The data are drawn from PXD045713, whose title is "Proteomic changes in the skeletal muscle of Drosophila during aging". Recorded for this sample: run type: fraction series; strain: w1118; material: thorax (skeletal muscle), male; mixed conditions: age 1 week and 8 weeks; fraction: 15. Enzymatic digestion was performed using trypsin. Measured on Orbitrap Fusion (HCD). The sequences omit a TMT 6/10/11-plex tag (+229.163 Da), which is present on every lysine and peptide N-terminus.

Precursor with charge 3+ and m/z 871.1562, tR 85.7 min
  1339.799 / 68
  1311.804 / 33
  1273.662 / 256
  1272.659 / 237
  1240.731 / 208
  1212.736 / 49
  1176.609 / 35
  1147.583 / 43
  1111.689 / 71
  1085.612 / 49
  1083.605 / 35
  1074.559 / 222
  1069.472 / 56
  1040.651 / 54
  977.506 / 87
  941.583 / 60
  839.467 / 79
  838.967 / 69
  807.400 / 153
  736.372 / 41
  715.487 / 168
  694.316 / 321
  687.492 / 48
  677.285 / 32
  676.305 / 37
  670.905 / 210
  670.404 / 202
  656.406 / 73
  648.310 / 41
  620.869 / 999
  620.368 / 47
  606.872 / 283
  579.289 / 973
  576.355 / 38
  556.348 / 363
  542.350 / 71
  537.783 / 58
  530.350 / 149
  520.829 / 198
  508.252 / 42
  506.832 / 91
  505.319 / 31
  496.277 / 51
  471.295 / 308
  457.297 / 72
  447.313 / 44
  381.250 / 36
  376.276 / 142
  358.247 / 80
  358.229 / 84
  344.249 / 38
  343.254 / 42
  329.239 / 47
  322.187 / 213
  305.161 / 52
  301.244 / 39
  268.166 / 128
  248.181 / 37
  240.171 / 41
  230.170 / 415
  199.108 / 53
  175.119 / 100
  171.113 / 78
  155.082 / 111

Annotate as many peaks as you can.
y1+ +R 175.119 | y2+ +F 322.187 | y4+ +GE 508.252 | y5+ +A 579.289 | y6+ +D 694.316 | y7+ +L 807.400 | y9+ +GI 977.506 | y10+ +P 1074.559 | y10++ 537.783 | y12+ +PT 1272.659 | b1+ +Q 358.229 | b2+ +K 715.487 | b2++ 358.247 | b4+ +PE 941.583 | b4++ 471.295 | b5+ +V 1040.651 | b5++ 520.829 | b6+ +A 1111.689 | b6++ 556.348 | b7+ +E 1240.731 | b7++ 620.869 | b8+ +V 1339.799 | b8++ 670.404 | y2-NH3+ 305.161 | y6-H2O+ 676.305 | y6-NH3+ 677.285 | a2+ 687.492 | a7+ 1212.736 | a8+ 1311.804 | PG internal 155.082 | VA internal 171.113 | PT internal 199.108 | PGI internal 268.166 | PGIL internal 381.250 | PGILD internal 496.277 | whole tag 230.170 | b8++ isotope 670.905 | y12+ isotope 1273.662

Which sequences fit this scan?
QKPEVAEVPTPGILDAGEFR (secure)

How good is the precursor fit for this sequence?
Calc. m/z 871.1547, error +1.7 ppm.